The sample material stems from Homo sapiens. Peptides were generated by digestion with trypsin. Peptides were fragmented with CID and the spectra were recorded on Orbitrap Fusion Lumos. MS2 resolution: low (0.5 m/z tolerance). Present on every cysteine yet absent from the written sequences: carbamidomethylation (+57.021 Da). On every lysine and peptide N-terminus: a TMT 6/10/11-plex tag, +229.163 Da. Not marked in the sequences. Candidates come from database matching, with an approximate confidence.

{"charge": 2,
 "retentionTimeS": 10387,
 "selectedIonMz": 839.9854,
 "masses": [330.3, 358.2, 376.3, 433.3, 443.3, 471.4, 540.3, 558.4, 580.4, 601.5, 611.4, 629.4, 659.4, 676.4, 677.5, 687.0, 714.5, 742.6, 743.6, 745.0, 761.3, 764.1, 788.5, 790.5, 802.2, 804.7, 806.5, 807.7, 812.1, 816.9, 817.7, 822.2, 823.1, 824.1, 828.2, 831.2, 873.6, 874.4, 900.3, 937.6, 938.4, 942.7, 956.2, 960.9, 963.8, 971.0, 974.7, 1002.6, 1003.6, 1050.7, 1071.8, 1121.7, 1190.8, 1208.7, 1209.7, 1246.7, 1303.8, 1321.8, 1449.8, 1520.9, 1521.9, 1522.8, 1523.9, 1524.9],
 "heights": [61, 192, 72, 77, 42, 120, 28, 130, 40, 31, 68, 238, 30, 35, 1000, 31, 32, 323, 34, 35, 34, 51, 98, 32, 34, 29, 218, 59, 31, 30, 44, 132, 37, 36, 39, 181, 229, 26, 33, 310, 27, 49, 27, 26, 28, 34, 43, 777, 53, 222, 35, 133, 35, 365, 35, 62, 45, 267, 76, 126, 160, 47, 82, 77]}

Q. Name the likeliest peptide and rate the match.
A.
  QISALMEPFGK	secure

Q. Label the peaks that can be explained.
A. 376.3 -> y1 | 433.3 -> y2 | 580.4 -> y3 | 677.5 -> y4 | 806.5 -> y5 | 937.6 -> y6 | 1050.7 -> y7 | 1121.7 -> y8 | 1208.7 -> y9 | 1321.8 -> y10 | 358.2 -> b1 | 471.4 -> b2 | 558.4 -> b3 | 629.4 -> b4 | 742.6 -> b5 | 873.6 -> b6 | 1002.6 -> b7 | 1246.7 -> b9 | 659.4 -> y4-H2O | 788.5 -> y5-H2O | 1190.8 -> y9-H2O | 540.3 -> b3-H2O | 611.4 -> b4-H2O | 330.3 -> a1 | 443.3 -> a2 | 601.5 -> a4 | 714.5 -> a5 | 974.7 -> a7 | 831.2 -> parent-H2O++ | 743.6 -> b5 isotope | 807.7 -> y5 isotope | 874.4 -> b6 isotope | 938.4 -> y6 isotope | 1003.6 -> b7 isotope | 1209.7 -> y9 isotope